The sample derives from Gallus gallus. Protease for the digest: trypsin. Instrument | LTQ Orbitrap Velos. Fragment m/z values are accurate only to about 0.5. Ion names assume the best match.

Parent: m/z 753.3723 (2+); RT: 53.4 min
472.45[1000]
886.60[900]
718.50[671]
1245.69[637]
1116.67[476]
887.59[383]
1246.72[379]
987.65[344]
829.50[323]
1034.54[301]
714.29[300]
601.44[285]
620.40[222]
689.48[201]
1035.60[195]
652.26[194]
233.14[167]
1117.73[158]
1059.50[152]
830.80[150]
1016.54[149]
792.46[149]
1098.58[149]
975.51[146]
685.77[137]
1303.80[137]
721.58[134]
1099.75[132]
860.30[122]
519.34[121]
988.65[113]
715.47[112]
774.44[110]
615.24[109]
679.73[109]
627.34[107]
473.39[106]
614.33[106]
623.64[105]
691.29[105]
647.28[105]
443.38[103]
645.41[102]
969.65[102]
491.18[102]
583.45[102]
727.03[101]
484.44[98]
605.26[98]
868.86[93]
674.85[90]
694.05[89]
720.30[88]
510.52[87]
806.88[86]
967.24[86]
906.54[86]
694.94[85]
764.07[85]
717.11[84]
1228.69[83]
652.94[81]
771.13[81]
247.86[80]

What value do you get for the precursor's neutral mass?
1504.730 Da, where the mass equals 2 times (m/z − 1.00728).

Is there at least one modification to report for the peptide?
The answer is no.

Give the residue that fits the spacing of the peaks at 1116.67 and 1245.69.
The gap is 129.02, which matches glutamate (E), residue mass 129.04.

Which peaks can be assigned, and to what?
m/z 472.45: y4
m/z 473.39: y4 13C
m/z 519.34: b4
m/z 583.45: y5-H2O
m/z 601.44: y5
m/z 620.40: b5
m/z 623.64: y11++
m/z 774.44: b7-H2O
m/z 792.46: b7
m/z 829.50: y7
m/z 886.60: y8
m/z 887.59: y8 13C
m/z 987.65: y9
m/z 988.65: y9 13C
m/z 1016.54: b9-H2O
m/z 1034.54: b9
m/z 1035.60: b9 13C
m/z 1116.67: y10
m/z 1117.73: y10 13C
m/z 1228.69: y11-NH3
m/z 1245.69: y11
m/z 1246.72: y11 13C

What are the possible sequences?
FLEETGDIEPEVK
Reliability: firm, 99%

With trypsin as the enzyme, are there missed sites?
No site was missed.

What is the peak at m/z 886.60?
The ion y8 gives the peak at m/z 886.60; it corresponds to the last 8 residues (GDIEPEVK), charge 1+.

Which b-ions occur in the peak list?
b4, b5, b7 and b9.

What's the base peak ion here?
m/z 472.45 is y4: the last 4 residues (PEVK), charge 1+.